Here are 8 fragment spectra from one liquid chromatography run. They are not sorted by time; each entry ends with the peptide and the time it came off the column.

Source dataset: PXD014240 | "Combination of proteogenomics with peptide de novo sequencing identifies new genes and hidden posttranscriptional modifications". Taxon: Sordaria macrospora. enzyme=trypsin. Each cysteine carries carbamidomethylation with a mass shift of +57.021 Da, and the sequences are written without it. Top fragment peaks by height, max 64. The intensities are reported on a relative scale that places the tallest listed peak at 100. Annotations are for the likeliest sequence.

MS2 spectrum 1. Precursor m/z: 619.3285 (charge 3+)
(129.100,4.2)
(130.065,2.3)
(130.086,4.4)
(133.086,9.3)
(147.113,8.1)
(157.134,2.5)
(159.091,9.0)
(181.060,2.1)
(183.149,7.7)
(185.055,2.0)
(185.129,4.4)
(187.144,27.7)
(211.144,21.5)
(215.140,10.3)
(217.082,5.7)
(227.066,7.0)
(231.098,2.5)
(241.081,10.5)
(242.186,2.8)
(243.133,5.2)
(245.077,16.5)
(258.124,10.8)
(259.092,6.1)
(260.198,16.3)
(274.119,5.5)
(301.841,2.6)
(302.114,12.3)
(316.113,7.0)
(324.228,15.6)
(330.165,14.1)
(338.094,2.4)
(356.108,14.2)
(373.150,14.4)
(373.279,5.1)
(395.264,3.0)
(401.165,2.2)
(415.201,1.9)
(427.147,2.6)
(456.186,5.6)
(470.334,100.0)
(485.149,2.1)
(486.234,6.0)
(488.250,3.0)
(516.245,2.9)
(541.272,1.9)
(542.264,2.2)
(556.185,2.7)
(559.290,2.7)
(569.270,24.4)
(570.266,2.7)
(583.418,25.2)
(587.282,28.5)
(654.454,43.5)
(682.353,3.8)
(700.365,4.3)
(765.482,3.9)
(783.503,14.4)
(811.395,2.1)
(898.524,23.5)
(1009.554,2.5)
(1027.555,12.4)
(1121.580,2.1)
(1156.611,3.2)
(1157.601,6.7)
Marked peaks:
mz,ion
147.11,y1
260.20,y2
373.28,y3
187.14,y3++
470.33,y4
583.42,y5
654.45,y6
783.50,y7
898.52,y8
1156.61,y10
215.14,b2
330.17,b3
516.25,b4
587.28,b5
700.37,b6
130.09,y1-NH3
242.19,y2-H2O
765.48,y7-H2O
1009.55,y9-H2O
569.27,b5-H2O
682.35,b6-H2O
811.40,b7-H2O
488.25,a4
559.29,a5
157.13,int(AI-CO)
183.15,int(LP-CO)
185.13,int(AI)
211.14,int(LP)
217.08,int(ED-CO)
227.07,int(ED-H2O)
231.10,int(EE-CO)
241.08,int(EE-H2O)
243.13,int(IE)
245.08,int(ED)
258.12,int(WA)
259.09,int(EE)
274.12,int(DW-CO)
302.11,int(DW)
316.11,int(DEA)
324.23,int(LPL)
373.15,int(DWA)
395.26,int(ALPL)
415.20,int(LDW)
486.23,int(LDWA)
159.09,W immonium
Rank 1: TLDWAIEEDEALPLLK [confident]
Recorded at 91.8 min

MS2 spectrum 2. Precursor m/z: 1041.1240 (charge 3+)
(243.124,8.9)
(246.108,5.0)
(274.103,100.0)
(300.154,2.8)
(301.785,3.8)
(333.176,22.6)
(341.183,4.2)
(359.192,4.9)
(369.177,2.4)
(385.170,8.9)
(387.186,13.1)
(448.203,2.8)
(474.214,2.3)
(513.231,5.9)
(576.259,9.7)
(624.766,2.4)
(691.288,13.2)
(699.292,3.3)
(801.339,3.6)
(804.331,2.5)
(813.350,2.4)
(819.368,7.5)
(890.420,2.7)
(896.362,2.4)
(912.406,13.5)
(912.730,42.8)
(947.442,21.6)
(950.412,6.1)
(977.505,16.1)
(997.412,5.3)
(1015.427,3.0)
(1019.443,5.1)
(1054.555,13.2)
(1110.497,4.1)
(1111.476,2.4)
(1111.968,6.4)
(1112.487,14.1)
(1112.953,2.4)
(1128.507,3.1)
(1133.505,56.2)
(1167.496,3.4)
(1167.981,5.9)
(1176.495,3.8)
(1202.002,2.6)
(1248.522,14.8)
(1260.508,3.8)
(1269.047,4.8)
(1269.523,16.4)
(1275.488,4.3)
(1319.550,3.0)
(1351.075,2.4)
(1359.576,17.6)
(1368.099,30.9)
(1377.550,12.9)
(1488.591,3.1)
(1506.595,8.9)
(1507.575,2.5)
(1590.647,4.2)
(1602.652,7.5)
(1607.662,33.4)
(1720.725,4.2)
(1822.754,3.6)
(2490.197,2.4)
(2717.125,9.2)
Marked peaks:
mz,ion
333.18,y3
448.20,y4
576.26,y5
691.29,y6
819.37,y7
890.42,y8
947.44,y9
1133.51,y11
1248.52,y12
624.77,y12++
1377.55,y13
1506.60,y14
1607.66,y15
804.33,y15++
1720.73,y16
1111.97,y21++
1269.05,y24++
1319.55,y25++
1368.10,y26++
274.10,b3
387.19,b4
1359.58,y13-H2O
1488.59,y14-H2O
1590.65,y15-NH3
1167.50,y22-NH3++
1260.51,y24-NH3++
2717.13,y26-H2O
369.18,b4-H2O
246.11,a3
359.19,a4
300.15,int(GEL)
385.17,int(PTGE)
513.23,int(PTGEQ)
Rank 1: SGELPTGEQGENTTITEEDGEGAKDQDGEK [confident]
Recorded at 30.6 min

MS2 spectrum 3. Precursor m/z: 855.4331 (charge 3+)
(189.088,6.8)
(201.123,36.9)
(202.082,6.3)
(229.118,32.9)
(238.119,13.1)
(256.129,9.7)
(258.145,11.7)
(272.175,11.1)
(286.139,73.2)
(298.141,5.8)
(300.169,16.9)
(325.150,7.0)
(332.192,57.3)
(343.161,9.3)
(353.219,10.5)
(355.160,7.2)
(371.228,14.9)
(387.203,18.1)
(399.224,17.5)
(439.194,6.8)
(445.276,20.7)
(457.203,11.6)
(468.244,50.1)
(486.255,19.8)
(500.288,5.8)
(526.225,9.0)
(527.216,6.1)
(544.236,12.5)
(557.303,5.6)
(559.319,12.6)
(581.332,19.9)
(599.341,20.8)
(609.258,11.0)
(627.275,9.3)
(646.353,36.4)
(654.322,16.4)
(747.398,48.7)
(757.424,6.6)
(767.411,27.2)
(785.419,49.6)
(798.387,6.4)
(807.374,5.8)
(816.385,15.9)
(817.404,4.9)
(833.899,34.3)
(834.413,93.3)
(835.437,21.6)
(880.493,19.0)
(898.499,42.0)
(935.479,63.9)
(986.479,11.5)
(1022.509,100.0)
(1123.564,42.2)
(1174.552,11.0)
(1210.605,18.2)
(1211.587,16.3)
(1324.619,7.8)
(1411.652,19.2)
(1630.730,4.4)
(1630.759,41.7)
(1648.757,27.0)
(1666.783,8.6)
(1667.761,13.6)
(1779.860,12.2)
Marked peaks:
mz,ion
332.19,y3
445.28,y4
559.32,y5
646.35,y6
747.40,y7
935.48,y9
468.24,y9++
1022.51,y10
1123.56,y11
1210.61,y12
1324.62,y13
1411.65,y14
1666.78,y17
833.90,y17++
1779.86,y18
229.12,b2
286.14,b3
399.22,b4
486.26,b5
599.34,b6
785.42,b7
898.50,b8
817.40,y8-NH3
1648.76,y17-H2O
581.33,b6-H2O
767.41,b7-H2O
880.49,b8-H2O
201.12,a2
258.15,a3
371.23,a4
757.42,a7
189.09,int(ST)
202.08,int(SN)
238.12,int(PSA-H2O)
256.13,int(PSA)
272.18,int(LW-CO)
300.17,int(LW)
343.16,int(PSAS)
387.20,int(SLW)
457.20,int(PSASN)
500.29,int(LSLW)
544.24,int(PSASNS)
Rank 1: DLGLSLWLPSASNSTSTSTSNIGQK [confident]
Recorded at 88.9 min

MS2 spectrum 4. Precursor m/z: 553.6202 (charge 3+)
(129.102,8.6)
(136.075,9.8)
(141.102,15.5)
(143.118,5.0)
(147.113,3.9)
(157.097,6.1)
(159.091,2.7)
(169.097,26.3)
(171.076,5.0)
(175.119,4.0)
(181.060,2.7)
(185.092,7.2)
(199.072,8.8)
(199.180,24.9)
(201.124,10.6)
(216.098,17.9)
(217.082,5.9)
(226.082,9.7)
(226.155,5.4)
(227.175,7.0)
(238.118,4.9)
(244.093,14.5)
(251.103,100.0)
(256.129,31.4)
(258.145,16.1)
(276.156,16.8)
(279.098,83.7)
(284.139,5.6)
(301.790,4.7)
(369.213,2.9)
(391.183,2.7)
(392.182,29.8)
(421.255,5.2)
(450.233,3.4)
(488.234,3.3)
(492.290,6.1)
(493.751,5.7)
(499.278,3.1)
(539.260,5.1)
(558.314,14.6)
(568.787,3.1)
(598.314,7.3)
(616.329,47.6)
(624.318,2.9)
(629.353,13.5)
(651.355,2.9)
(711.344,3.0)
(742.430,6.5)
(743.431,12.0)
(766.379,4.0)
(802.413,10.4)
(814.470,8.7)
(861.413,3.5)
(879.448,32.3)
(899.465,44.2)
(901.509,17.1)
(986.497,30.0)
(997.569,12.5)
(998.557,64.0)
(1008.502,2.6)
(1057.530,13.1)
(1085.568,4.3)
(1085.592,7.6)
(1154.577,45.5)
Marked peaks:
mz,ion
147.11,y1
276.16,y2
391.18,y3
616.33,y5
802.41,y6
899.47,y7
450.23,y7++
986.50,y8
493.75,y8++
1057.53,y9
1154.58,y10
279.10,b2
392.18,b3
129.10,y1-H2O
258.15,y2-H2O
598.31,y5-H2O
568.79,y10-H2O++
251.10,a2
141.10,int(PA-CO)
157.10,int(SP-CO)
169.10,int(PA)
185.09,int(SP)
199.18,int(LI-CO)
226.16,int(PK)
227.18,int(LI)
238.12,int(PAS-H2O)
256.13,int(PAS)
284.14,int(PW)
369.21,int(IPAS)
539.26,int(PASPW)
624.32,int(PWPKD)
136.08,Y immonium
159.09,W immonium
Rank 1: DYLIPASPWPKDEK [confident]
Recorded at 57.5 min

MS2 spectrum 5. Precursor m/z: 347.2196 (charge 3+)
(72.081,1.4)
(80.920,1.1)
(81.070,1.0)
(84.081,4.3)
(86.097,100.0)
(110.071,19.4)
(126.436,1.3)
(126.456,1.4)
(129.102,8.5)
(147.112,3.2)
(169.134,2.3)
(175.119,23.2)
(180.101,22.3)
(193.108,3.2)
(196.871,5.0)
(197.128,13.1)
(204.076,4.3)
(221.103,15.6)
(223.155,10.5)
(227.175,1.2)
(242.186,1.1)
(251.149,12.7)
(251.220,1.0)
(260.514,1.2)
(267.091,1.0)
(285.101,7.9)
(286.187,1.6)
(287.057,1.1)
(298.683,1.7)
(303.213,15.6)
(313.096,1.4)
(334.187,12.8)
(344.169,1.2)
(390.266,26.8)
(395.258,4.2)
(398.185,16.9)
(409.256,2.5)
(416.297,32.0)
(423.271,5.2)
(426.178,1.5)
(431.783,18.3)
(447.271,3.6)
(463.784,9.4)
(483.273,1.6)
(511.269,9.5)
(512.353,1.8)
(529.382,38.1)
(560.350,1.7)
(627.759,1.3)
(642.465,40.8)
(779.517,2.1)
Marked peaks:
mz,ion
175.12,y1
303.21,y2
416.30,y3
529.38,y4
642.47,y5
779.52,y6
390.27,y6++
260.51,y6+++
463.78,y7++
398.19,b3
511.27,b4
286.19,y2-NH3
512.35,y4-NH3
431.78,y7-CH4SO++
197.13,b2-CH4SO
334.19,b3-CH4SO
447.27,b4-CH4SO
560.35,b5-CH4SO
483.27,a4
223.16,int(HL-CO)
227.18,int(LL)
242.19,int(LK)
251.15,int(HL)
285.10,int(M[Oxidation]H)
84.08,K-NH3 immonium
86.10,L/I immonium
110.07,H immonium
Rank 1: LM[Oxidation]HLLLKR [confident]
Recorded at 12.4 min

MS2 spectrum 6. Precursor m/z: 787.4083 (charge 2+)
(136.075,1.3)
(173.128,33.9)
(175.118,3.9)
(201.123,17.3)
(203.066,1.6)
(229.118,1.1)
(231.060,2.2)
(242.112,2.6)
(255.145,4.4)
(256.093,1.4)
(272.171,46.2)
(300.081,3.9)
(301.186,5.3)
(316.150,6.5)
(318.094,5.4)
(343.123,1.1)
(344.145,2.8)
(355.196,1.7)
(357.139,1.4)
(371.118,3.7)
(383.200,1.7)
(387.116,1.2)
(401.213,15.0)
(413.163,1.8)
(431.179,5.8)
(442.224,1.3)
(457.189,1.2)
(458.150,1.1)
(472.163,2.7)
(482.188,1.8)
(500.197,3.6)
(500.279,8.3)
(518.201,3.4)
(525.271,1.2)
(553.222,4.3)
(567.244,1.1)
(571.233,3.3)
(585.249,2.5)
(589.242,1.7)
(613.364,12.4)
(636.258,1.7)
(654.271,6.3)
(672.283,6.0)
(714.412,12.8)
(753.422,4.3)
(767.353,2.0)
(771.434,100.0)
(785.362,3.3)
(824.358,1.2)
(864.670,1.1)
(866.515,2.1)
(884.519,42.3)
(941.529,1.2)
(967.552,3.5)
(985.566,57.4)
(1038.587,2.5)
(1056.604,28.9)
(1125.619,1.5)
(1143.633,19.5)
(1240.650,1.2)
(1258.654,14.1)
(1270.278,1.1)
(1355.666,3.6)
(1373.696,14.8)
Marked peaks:
mz,ion
175.12,y1
272.17,y2
401.21,y3
500.28,y4
613.36,y5
714.41,y6
771.43,y7
884.52,y8
985.57,y9
1056.60,y10
1143.63,y11
1258.65,y12
1373.70,y13
201.12,b2
316.15,b3
431.18,b4
589.24,b6
255.15,y2-NH3
383.20,y3-H2O
753.42,y7-H2O
866.52,y8-H2O
967.55,y9-H2O
1038.59,y10-H2O
1125.62,y11-H2O
1240.65,y12-H2O
1355.67,y13-H2O
413.16,b4-H2O
500.20,b5-H2O
571.23,b6-H2O
672.28,b7-H2O
785.36,b8-H2O
173.13,a2
203.07,int(DS)
229.12,int(LD)
231.06,int(DD)
300.08,int(DDS-H2O)
318.09,int(DDS)
344.15,int(LDD)
Rank 1: SLDDSATLGTLVEPR [confident]
Recorded at 60.7 min

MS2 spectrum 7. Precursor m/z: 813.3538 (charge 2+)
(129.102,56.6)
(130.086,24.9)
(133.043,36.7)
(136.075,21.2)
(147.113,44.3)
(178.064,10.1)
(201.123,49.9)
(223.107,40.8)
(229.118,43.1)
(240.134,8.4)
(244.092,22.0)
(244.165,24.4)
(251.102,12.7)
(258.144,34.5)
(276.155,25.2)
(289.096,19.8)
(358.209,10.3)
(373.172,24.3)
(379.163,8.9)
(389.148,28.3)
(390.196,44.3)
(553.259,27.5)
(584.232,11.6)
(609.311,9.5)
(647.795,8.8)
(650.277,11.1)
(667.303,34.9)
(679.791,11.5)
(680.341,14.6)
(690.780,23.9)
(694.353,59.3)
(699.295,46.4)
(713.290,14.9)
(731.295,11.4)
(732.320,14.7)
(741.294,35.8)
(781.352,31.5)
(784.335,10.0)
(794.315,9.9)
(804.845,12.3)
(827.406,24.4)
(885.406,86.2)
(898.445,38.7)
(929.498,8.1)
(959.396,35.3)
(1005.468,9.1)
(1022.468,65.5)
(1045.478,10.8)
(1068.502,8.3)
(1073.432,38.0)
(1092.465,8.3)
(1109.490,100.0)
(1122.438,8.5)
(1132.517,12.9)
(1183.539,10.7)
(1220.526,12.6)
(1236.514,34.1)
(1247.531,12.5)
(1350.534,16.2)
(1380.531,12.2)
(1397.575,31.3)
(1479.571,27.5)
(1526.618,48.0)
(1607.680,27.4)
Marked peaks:
mz,ion
147.11,y1
276.16,y2
390.20,y3
553.26,y4
667.30,y5
885.41,y7
1022.47,y8
1109.49,y9
1397.58,y11
699.30,y11++
1526.62,y12
229.12,b2
389.15,b3
741.29,b6
959.40,b8
1073.43,b9
1236.51,b10
1350.53,b11
1479.57,b12
129.10,y1-H2O
130.09,y1-NH3
258.14,y2-H2O
373.17,y3-NH3
650.28,y5-NH3
1092.47,y9-NH3
1220.53,y10-NH3
1380.53,y11-NH3
690.78,y11-NH3++
794.32,b7-H2O
731.30,b12-H2O++
201.12,a2
804.85,prec-NH3++
244.09,int(NE)
289.10,int(CQ)
133.04,C(cam) immonium
136.08,Y immonium
Rank 1: VECQSHAFNYNEK [confident]
Recorded at 12.3 min

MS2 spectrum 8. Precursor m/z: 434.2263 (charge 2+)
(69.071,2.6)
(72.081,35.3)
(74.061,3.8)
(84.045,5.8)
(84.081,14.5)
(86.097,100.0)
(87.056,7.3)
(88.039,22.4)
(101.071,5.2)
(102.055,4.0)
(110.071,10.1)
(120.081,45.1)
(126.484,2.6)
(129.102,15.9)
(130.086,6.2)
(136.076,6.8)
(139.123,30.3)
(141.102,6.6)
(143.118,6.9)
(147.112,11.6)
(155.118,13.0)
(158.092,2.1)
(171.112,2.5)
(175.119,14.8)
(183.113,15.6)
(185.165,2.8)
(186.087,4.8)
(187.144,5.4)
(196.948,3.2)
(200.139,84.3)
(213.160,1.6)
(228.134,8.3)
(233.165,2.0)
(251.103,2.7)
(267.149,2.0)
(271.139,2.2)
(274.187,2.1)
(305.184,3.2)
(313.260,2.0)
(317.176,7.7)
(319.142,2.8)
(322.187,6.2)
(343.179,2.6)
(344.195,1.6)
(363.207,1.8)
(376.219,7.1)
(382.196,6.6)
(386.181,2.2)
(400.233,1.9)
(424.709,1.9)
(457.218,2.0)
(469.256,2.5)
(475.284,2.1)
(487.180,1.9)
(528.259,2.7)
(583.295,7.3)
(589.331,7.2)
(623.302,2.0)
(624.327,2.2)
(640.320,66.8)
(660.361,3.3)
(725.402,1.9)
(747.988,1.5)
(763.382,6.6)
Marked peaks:
mz,ion
175.12,y1
322.19,y2
469.26,y3
583.30,y4
640.32,y5
228.13,b2
158.09,y1-NH3
528.26,b5-H2O
87.06,a1
200.14,a2
143.12,int(IG-CO)
171.11,int(IG)
319.14,int(GNF)
86.10,L/I immonium
120.08,F immonium
Rank 1: NIGNFFR [confident]
Recorded at 41.8 min